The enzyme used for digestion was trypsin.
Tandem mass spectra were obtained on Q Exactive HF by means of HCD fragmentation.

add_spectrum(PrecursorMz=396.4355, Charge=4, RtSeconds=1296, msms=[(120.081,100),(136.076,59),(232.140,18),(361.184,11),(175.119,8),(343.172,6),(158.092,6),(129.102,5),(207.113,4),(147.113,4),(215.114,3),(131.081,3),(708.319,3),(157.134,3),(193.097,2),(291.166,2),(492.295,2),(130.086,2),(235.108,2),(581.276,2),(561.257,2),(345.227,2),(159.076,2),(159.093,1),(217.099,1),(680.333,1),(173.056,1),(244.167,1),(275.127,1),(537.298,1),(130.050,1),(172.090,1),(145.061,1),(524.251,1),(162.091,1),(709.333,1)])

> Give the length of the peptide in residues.
13 residues in total.

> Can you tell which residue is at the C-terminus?
Arginine (R)

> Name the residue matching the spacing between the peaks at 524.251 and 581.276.
The spacing comes out at 57.025. That corresponds to glycine (G), residue mass 57.021.

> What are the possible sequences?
{"FSAQHHFFGYEGR": "99%"}

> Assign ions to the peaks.
120.081: immonium F, 136.076: immonium Y, 232.140: y_2, 361.184: y_3, 175.119: y_1, 343.172: y_3-H2O, 158.092: y_1-NH3, 207.113: a_2, 215.114: y_2-NH3, 131.081: SA-CO internal, 708.319: b_6, 235.108: b_2, 581.276: y_5, 159.076: SA internal, 217.099: b_2-H2O, 275.127: HH internal, 172.090: y_3-H2O 2+, 524.251: y_4, 709.333: y_12-H2O 2+

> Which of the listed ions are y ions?
y1, y2, y3, y4 and y5.

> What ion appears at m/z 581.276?
The peak at m/z 581.276 belongs to y_5, i.e. the last 5 residues (GYEGR), charge 1+.